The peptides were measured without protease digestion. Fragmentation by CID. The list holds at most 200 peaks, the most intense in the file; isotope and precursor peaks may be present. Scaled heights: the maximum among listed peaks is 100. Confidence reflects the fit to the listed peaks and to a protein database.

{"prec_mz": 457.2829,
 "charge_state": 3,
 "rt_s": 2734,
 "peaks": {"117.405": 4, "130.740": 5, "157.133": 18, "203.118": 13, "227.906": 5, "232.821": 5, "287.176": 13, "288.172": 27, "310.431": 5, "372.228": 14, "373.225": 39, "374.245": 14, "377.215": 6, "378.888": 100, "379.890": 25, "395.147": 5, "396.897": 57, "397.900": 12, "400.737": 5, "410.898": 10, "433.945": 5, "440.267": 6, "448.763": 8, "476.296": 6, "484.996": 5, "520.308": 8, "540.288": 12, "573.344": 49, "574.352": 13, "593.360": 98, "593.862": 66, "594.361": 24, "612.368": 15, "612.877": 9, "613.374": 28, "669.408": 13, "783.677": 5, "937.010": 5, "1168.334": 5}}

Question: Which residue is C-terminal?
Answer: K, lysine.

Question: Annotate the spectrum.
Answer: a2 157.133, y5^2 287.176, y3 377.215, y4 476.296, y5 573.344, y5 iso1 574.352, y10^2 593.360, y10^2 iso1 593.862, y10^2 iso2 594.361, b11^2 612.368, b6 669.408

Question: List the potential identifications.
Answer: {"AILRSQKPVMVK": "99%"}

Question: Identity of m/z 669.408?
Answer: The peak at m/z 669.408 comes from b6, that is, the first 6 residues (AILRSQ), charge 1+.

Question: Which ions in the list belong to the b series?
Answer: b6 and b11.

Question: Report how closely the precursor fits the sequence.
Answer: The theoretical value, m/z 457.2831, yields a relative error of -0.5 ppm.

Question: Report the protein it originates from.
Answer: Large ribosomal subunit protein eL28 (RPL28, P46779), residues 116 to 127.